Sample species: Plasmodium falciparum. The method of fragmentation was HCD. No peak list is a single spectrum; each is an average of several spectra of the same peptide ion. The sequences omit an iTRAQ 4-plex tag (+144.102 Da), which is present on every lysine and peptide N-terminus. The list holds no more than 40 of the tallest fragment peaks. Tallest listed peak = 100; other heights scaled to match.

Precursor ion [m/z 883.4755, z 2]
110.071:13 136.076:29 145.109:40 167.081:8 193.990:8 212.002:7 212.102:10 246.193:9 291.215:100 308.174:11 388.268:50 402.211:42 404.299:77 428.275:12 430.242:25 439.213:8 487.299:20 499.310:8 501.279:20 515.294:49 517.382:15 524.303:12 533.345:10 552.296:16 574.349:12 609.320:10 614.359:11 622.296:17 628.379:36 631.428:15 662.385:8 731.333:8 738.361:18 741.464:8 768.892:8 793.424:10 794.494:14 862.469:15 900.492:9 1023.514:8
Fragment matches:
291.215 y1 +K
404.299 y2 +L
517.382 y3 +I
631.428 y4 +N
794.494 y5 +Y
308.174 b1 +Y
439.213 b2 +M
552.296 b3 +I
609.320 b4 +G
738.361 b5 +E
524.303 a3
136.076 Y immonium
145.109 whole tag
Plausible peptides:
* YMIGEYAYNILK (prob. 99%)
Intensity explained: 45%; Order not shown by the fragments: Y6-A7